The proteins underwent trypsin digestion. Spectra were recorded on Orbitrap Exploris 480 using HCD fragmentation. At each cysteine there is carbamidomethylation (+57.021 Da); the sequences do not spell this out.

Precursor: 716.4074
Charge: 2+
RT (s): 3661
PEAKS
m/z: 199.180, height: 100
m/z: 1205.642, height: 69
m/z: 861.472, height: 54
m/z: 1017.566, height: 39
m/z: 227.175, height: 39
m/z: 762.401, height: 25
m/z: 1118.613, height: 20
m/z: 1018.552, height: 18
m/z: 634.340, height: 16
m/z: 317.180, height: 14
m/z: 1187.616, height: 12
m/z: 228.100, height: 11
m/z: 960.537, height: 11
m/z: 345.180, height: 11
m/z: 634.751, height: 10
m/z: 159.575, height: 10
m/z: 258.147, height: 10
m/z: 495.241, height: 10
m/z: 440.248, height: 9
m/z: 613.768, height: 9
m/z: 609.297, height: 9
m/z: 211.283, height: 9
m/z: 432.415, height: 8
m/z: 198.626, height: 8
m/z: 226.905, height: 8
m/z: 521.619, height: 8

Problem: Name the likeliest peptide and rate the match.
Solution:
* LLSTGVVQTDATVK (prob. 99%)

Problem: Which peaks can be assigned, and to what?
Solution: 199.18 a2 | 227.18 b2 | 258.15 internal-TGV | 345.18 internal-STGV | 634.34 y6 | 762.40 y7 | 861.47 y8 | 960.54 y9 | 1017.57 y10 | 1118.61 y11 | 1187.62 y12-H2O | 1205.64 y12

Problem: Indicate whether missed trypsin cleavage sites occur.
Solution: Missed sites: 0.

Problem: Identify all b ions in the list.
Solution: b2.

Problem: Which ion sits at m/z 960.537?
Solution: The peak at m/z 960.537 belongs to y9, i.e. the last 9 residues (VVQTDATVK), charge 1+.

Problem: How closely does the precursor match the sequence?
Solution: The deviation from the calculated m/z of 716.4063 is +1.5 ppm.